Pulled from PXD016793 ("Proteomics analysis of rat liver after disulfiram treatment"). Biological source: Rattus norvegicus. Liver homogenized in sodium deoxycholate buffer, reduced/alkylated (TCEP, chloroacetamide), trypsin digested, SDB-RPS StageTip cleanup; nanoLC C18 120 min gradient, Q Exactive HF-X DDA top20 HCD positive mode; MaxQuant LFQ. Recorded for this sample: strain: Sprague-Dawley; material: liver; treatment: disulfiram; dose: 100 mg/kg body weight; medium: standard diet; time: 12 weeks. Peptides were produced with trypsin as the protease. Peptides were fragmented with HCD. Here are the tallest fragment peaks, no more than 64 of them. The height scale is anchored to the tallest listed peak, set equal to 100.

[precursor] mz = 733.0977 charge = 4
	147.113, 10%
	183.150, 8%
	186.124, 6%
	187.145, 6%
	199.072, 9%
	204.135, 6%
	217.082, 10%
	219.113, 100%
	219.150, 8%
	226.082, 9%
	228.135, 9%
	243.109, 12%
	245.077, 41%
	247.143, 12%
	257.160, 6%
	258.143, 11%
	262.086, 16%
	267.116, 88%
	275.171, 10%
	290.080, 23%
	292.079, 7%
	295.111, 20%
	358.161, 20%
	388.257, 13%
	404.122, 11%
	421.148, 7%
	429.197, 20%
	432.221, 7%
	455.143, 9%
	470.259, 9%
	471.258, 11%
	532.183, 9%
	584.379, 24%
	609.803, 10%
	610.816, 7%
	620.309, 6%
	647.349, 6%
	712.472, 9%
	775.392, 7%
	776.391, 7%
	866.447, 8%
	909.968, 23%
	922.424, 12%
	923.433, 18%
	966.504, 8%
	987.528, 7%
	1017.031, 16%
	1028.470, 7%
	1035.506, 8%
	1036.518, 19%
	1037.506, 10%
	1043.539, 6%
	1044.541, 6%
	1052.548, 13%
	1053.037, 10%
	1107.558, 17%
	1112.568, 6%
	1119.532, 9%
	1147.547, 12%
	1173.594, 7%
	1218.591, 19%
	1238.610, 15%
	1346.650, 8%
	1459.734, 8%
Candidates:
1) YMC(cam)ENQATISSK(cam)LQAC(cam)C(cam)DKPVLQK: 0.75
Assigned peaks:
| m/z | ion |
|---|---|
| 267.116 | a2 |
| 584.379 | y5 |
| 909.968 | y15(2+) |
| 295.111 | b2 |
| 1218.591 | y10 |
| 1107.558 | y19-18(2+) |
| 1017.031 | y17(2+) |
| 1052.548 | y18(2+) |
| 388.257 | y3 |
| 1147.547 | y9 |
| 404.122 | int C(cam)EN |
| 258.143 | y2-17 |
| 147.113 | y1 |
| 275.171 | y2 |
| 609.803 | y10(2+) |
| 455.143 | b3 |
| 712.472 | y6 |
| 532.183 | int C(cam)ENQ |
| 866.447 | y14(2+) |
| 1346.650 | y11 |
| 966.504 | y16(2+) |
| 1459.734 | y12 |
| 1173.594 | y20(2+) |
| 987.528 | y8 |
| 1043.539 | y18-18(2+) |
| 257.160 | y2-18 |